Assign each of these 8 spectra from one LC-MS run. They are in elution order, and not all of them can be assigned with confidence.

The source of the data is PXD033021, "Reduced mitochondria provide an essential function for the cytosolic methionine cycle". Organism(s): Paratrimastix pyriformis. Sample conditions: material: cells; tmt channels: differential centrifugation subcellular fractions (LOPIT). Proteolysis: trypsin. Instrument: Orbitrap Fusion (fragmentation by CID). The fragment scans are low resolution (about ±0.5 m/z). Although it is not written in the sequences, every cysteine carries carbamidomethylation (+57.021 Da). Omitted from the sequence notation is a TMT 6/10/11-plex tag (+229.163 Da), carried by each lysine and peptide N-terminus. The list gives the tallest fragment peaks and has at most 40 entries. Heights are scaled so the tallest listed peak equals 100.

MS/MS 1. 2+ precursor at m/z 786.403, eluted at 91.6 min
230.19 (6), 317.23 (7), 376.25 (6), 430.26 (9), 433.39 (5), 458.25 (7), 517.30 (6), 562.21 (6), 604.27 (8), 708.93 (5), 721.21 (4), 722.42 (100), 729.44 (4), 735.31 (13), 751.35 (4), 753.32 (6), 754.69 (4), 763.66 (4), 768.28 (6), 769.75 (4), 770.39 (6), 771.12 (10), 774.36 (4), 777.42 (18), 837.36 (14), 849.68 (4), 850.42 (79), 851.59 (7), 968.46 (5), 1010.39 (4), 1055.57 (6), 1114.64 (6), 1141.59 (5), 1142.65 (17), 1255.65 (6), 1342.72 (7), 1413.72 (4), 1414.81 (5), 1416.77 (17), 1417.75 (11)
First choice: SLSSMN(deam)CWK
Match probability: 0.99
Other possibilities: -
Precursor neutral mass: 1570.791 Da | Order taken from the database: none
Peak assignments: 376.25 [y1]; 562.21 [y2]; 722.42 [y3]; 837.36 [y4]; 968.46 [y5]; 1055.57 [y6]; 1142.65 [y7]; 1255.65 [y8]; 317.23 [b1]; 430.26 [b2]; 517.30 [b3]; 604.27 [b4]; 735.31 [b5]; 850.42 [b6]; 1010.39 [b7]; 777.42 [prec-H2O^2]; 851.59 [b6 M+1]

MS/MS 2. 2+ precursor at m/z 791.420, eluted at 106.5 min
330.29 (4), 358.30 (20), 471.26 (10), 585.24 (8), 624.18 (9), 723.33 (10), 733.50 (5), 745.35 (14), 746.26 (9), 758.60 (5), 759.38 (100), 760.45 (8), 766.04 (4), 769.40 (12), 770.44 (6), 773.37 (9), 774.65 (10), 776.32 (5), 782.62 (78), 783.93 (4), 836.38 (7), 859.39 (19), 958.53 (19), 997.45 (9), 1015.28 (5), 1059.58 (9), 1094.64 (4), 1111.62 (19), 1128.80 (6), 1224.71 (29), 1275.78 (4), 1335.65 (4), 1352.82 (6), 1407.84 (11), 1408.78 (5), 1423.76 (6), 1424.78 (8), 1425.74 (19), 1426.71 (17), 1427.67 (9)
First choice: QLN(deam)CIVTSFNR
Match probability: 0.25
Other possibilities: something unlisted (prob. 0.75)
Precursor neutral mass: 1580.825 Da
Peak assignments: 624.18 [y5]; 723.33 [y6]; 836.38 [y7]; 1111.62 [y9]; 1224.71 [y10]; 358.30 [b1]; 471.26 [b2]; 859.39 [b5]; 958.53 [b6]; 1059.58 [b7]; 1407.84 [b10]; 1094.64 [y9-NH3]; 1275.78 [b9-H2O]; 330.29 [a1]; 782.62 [prec-H2O^2]; 1408.78 [b10 M+1]

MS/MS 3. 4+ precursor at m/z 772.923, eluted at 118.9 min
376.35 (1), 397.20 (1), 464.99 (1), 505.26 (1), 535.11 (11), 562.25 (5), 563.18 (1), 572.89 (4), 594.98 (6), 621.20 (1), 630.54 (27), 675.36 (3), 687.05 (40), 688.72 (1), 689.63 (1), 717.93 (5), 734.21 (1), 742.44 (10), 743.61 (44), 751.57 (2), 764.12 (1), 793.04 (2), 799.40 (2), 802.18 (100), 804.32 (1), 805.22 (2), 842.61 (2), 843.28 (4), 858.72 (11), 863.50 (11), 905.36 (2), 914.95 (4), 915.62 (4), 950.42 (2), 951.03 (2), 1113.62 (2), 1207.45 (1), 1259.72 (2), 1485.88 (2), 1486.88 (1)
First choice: ACCLEPDIAILPAGDKTEIGEK at M+1
Match probability: 0.99
Other possibilities: -
Precursor neutral mass: 3087.663 Da (M+1 peak) | Order taken from the database: A1-E5, P6-I8, P12-A13, G14-E18, G20-K22
Peak assignments: 562.25 [y3]; 675.36 [y4]; 717.93 [y9^2]; 802.18 [y11^2]; 535.11 [y11^3]; 858.72 [y12^2]; 572.89 [y12^3]; 914.95 [y13^2]; 951.03 [y14^2]; 1113.62 [y17^2]; 742.44 [y17^3]; 863.50 [b5]; 594.98 [b8^2]; 1259.72 [b9]; 630.54 [b9^2]; 687.05 [b10^2]; 743.61 [b11^2]; 793.04 [y11-H2O^2]; 563.18 [y3 M+1]

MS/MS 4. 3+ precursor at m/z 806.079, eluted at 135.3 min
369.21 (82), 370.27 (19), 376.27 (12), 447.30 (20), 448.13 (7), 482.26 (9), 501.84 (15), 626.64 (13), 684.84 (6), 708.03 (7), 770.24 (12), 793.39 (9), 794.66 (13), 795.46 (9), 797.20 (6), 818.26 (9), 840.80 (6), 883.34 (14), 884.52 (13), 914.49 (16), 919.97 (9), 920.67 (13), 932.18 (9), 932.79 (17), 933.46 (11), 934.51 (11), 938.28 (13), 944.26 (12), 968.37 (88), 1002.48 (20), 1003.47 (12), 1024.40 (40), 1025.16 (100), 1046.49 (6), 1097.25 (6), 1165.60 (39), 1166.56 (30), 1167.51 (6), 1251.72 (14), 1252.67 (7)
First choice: AECVELAYPASWADAALPPR
Match probability: 0.90
Other possibilities: -
Precursor neutral mass: 2415.215 Da | Cleavage: one end was not made by the enzyme | Order taken from the database: A1-E5, L6-A7, P9-A15, P18-R20
Peak assignments: 369.21 [y3]; 482.26 [y4]; 1251.72 [y12]; 626.64 [y12^2]; 708.03 [y13^2]; 818.26 [b5]; 1002.48 [b7]; 501.84 [b7^2]; 1165.60 [b8]; 932.79 [b15^2]; 968.37 [b16^2]; 1024.40 [b17^2]; 793.39 [y8-NH3]; 370.27 [y3 M+1]; 1003.47 [b7 M+1]; 1166.56 [b8 M+1]; 1252.67 [y12 M+1]

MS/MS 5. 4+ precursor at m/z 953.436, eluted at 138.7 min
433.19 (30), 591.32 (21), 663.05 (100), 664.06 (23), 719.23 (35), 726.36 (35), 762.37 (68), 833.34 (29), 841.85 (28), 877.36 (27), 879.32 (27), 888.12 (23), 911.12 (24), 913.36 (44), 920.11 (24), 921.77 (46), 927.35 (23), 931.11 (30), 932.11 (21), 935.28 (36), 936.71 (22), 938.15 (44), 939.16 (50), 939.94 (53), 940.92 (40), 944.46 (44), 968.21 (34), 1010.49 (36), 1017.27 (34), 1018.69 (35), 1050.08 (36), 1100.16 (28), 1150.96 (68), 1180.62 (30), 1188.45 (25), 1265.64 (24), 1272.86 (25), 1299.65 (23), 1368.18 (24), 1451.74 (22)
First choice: ETMQCTGLDWCYTGGDCAGSAAIIEAVN(deam)DGK at M+1
Match probability: 0.60
Other possibilities: something unlisted (prob. 0.40)
Precursor neutral mass: 3809.715 Da (M+1 peak)
Peak assignments: 433.19 [y2]; 762.37 [y5]; 833.34 [y6]; 911.12 [y16^2]; 939.94 [y17^2]; 968.21 [y18^2]; 1018.69 [y19^2]; 1100.16 [y20^2]; 1272.86 [y22^2]; 591.32 [b3]; 719.23 [b4]; 879.32 [b5]; 1368.18 [b23^2]

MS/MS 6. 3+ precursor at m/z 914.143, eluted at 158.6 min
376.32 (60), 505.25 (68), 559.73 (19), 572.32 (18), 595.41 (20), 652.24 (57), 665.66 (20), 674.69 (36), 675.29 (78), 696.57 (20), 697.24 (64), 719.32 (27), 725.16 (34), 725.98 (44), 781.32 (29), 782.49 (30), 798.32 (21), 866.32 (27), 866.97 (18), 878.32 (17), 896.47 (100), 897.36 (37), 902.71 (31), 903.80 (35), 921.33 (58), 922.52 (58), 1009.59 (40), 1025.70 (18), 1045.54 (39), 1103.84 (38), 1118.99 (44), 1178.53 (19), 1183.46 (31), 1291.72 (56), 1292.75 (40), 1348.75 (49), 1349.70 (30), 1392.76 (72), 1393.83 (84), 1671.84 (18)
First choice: GTLAFN(deam)SPCITPELLDEFEK
Match probability: 0.95
Other possibilities: -
Precursor neutral mass: 2739.407 Da | Order taken from the database: G1-A4, N6-C9, P12-L14
Peak assignments: 376.32 [y1]; 505.25 [y2]; 652.24 [y3]; 781.32 [y4]; 896.47 [y5]; 1009.59 [y6]; 1348.75 [y9]; 725.16 [y10^2]; 572.32 [b4]; 719.32 [b5]; 1178.53 [b9]; 1291.72 [b10]; 1392.76 [b11]; 697.24 [b11^2]; 866.32 [b14^2]; 1118.99 [b18^2]; 1183.46 [b19^2]; 897.36 [y5 M+1]; 1292.75 [b10 M+1]; 1349.70 [y9 M+1]

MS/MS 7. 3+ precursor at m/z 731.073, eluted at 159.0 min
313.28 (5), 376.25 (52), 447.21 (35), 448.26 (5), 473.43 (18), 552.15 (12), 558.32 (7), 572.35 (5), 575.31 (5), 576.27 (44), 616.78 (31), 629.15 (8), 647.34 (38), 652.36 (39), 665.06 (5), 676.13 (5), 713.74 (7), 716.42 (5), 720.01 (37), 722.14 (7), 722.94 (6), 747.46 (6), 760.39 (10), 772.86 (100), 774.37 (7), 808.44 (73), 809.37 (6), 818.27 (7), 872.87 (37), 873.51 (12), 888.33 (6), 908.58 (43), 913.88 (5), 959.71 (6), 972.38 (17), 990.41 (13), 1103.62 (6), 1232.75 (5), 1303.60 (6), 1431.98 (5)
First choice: AFADLAGDLQ(deam)AQLAEAK
Match probability: 0.99
Other possibilities: -
Precursor neutral mass: 2190.197 Da | Order taken from the database: A1-L5, G7-D8
Peak assignments: 376.25 [y1]; 447.21 [y2]; 576.27 [y3]; 647.34 [y4]; 760.39 [y5]; 888.33 [y6]; 747.46 [b5]; 818.27 [b6]; 990.41 [b8]; 1103.62 [b9]; 552.15 [b9^2]; 1232.75 [b10]; 616.78 [b10^2]; 1303.60 [b11]; 652.36 [b11^2]; 716.42 [b12^2]; 772.86 [b13^2]; 808.44 [b14^2]; 908.58 [b16^2]; 558.32 [y3-H2O]; 713.74 [y12-H2O^2]; 972.38 [b8-H2O]; 872.87 [b15^2 or y15^2]

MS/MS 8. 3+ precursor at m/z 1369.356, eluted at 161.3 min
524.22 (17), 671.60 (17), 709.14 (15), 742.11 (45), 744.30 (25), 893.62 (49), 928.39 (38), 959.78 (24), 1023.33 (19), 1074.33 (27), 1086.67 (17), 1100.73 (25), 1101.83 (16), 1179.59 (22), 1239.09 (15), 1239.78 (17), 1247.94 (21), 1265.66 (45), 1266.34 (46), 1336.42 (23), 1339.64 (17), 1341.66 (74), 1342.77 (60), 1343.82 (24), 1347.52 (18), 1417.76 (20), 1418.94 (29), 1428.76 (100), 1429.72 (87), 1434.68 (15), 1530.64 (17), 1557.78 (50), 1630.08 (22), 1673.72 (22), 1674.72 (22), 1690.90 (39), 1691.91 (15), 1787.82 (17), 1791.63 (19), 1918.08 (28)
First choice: ATQTLLQFDAVDGTLIETATGTAESPQSTSVAFGYER at M+1
Match probability: 0.90
Other possibilities: -
Precursor neutral mass: 4105.046 Da (M+1 peak) | Order taken from the database: A1-L5, L6-D9, A10-V11, D12-T14, L15-T18, A19-T22, P26-T29, S30-V31, A32-F33, G34-R37
Peak assignments: 524.22 [y4]; 742.11 [y6]; 928.39 [y8]; 1341.66 [y12]; 1428.76 [y13]; 1557.78 [y14]; 744.30 [b5]; 1247.94 [b9]; 1417.76 [b11]; 1690.90 [b14]; 1074.33 [b18^2]; 1239.09 [b22^2]; 1339.64 [b24^2]; 1791.63 [b33^2]; 1100.73 [b19-H2O^2]; 1179.59 [b21-H2O^2]; 1265.66 [b23-H2O^2]; 671.60 [y12^2 or y5]; 1342.77 [y12 M+1]; 1691.91 [b14 M+1]